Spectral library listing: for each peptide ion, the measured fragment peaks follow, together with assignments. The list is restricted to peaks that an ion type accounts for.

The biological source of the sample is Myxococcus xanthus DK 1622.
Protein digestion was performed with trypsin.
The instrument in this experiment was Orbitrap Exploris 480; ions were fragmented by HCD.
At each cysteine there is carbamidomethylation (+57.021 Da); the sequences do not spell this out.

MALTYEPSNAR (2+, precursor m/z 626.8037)
316.168	20	b3
360.199	16	y3
399.209	8	b4-H2O
417.215	11	b4
516.762	8	y9-H2O++
527.261	5	y5-NH3
544.284	100	y5
673.325	46	y6
836.388	81	y7
937.438	77	y8
1050.519	35	y9
1121.562	9	y10
P(correct): 99%

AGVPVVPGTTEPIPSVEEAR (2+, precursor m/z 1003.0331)
296.198	15	internal VPV
325.187	6	b4
396.260	6	a5
424.256	25	b5
486.221	3	internal PGTTE
495.330	10	a6
504.247	1	y4
523.325	23	b6
732.874	2	y14-H2O++
741.877	27	y14++
787.395	9	y7
791.411	6	y15++
889.474	10	y17++
997.534	12	y9
1126.585	3	y10
1227.633	4	y11
1328.665	3	y12
1385.688	3	y13
1464.737	2	y14-H2O
1465.709	1	y14-NH3
1482.746	100	y14
1581.815	6	y15
P(correct): 99%